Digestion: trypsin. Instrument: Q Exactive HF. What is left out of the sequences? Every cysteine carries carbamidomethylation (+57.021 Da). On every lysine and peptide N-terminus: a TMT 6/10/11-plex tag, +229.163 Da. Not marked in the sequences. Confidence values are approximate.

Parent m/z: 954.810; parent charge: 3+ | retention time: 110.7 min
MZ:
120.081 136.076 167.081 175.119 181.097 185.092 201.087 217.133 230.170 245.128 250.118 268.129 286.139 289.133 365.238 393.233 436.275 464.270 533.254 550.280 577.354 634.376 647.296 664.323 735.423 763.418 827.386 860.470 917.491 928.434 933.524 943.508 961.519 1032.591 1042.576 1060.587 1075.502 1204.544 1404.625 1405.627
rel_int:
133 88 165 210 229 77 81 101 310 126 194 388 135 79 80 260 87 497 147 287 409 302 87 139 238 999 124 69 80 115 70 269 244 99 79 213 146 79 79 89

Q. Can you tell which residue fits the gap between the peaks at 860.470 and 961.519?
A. Subtraction gives 101.049, which matches the residue mass of threonine (T) (101.048).

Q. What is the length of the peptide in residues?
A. Length: 23 residues.

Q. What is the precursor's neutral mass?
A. Evaluating 3 × (m/z − 1.00728) gives 2861.408 Da.

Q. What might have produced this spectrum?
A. YAIGEPTVPSTLAEEFTYNPFMR
ID confidence: confident, 99%

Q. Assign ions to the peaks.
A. [(120.081, "imm F"), (136.076, "imm Y"), (167.081, "internal PS-H2O"), (175.119, "y1+"), (185.092, "internal PS"), (201.087, "internal AE"), (217.133, "internal PF-CO"), (230.170, "cleaved tag"), (245.128, "internal PF"), (268.129, "internal PST-H2O"), (286.139, "internal PST"), (289.133, "y2-NH3+"), (365.238, "a1+"), (393.233, "b1+"), (436.275, "a2+"), (464.270, "b2+"), (533.254, "y4-NH3+"), (550.280, "y4+"), (577.354, "b3+"), (634.376, "b4+"), (647.296, "y5-NH3+"), (664.323, "y5+"), (735.423, "a5+"), (763.418, "b5+"), (827.386, "y6+"), (860.470, "b6+"), (928.434, "y7+"), (933.524, "a7+"), (943.508, "b7-H2O+"), (961.519, "b7+"), (1032.591, "a8+"), (1042.576, "b8-H2O+"), (1060.587, "b8+"), (1075.502, "y8+"), (1204.544, "y9+"), (1404.625, "y11+"), (1405.627, "y11+ isotope")]

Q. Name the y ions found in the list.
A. y1, y4, y5, y6, y7, y8, y9 and y11.

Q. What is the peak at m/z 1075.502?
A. m/z 1075.502 is due to y8+, that is, the last 8 residues (FTYNPFMR), charge 1+.